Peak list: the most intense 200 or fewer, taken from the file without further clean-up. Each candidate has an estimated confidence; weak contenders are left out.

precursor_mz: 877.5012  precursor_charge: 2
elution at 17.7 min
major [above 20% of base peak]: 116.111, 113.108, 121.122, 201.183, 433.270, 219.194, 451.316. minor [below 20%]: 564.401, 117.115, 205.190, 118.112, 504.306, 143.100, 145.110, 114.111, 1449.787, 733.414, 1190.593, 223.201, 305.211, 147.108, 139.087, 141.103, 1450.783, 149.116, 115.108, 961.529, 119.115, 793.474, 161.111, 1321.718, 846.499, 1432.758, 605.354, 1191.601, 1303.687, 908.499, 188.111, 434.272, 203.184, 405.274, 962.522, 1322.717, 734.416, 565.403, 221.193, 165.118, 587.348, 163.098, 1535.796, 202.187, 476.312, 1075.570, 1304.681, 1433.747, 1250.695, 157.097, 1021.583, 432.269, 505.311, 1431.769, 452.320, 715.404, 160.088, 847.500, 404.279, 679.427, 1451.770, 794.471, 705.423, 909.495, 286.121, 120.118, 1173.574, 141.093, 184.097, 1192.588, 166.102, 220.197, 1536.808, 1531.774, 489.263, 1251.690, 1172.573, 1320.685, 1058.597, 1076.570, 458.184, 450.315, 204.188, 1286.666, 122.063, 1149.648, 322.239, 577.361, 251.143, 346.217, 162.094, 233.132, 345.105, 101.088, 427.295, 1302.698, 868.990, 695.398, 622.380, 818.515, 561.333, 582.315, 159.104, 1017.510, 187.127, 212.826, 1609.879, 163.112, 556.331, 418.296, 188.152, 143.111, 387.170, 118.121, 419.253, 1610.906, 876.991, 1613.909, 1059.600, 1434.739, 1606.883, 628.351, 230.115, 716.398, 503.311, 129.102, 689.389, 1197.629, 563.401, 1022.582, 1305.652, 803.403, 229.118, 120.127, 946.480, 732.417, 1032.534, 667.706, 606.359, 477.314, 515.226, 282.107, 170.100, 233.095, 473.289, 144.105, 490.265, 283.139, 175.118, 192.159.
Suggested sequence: [+304.2054]-QATQIDNDLK[+304.2054]
Assignment confidence: firm, 99%
Mods: an iTRAQ 8-plex tag on the N-terminus and an iTRAQ 8-plex tag on K10
Molecular formula: C61[13C]14H128N20[15N]2O25
Monoisotopic mass: 1752.9831 Da
Mass error: +2.7 ppm
Matched intensity: 64%
From protein: V-type proton ATPase subunit C (A0A3Q1FEW2)
Position in protein: 128-137
Measured neutral mass: 1752.988 Da
Order not shown by the fragments: none
Assigned peaks:
  113.11 reporter ion
  114.11 reporter ion
  115.11 reporter ion
  116.11 reporter ion
  117.12 reporter ion
  118.11 reporter ion
  118.12 reporter ion
  119.12 reporter ion
  120.12 reporter ion
  121.12 reporter ion
  229.12 int ID
  230.12 int TQ
  305.21 cleaved tag
  345.11 int DND
  405.27 a(1)
  433.27 b(1)
  434.27 b(1) 13C
  451.32 y(1)
  452.32 y(1) 13C
  476.31 a(2)
  477.31 a(2) 13C
  504.31 b(2)
  505.31 b(2) 13C
  564.40 y(2)
  565.40 y(2) 13C
  577.36 a(3)
  587.35 b(3)-H2O
  605.35 b(3)
  606.36 b(3) 13C
  679.43 y(3)
  705.42 a(4)
  715.40 b(4)-H2O
  716.40 b(4)-NH3
  733.41 b(4)
  734.42 b(4) 13C
  793.47 y(4)
  794.47 y(4) 13C
  846.50 b(5)
  847.50 b(5) 13C
  868.99 precursor-NH3++
  908.50 y(5)
  909.50 y(5) 13C
  961.53 b(6)
  1021.58 y(6)
  1022.58 y(6) 13C
  1075.57 b(7)
  1076.57 b(7) 13C
  1149.65 y(7)
  1172.57 b(8)-H2O
  1173.57 b(8)-NH3
  1190.59 b(8)
  1191.60 b(8) 13C
  1250.70 y(8)
  1251.69 y(8) 13C
  1286.67 b(9)-NH3
  1303.69 b(9)
  1304.68 b(9) 13C
  1321.72 y(9)
  1322.72 y(9) 13C

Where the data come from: Sample: Acanthochromis polyacanthus. Peptides were produced with trypsin as the protease. Measured on Q Exactive HF.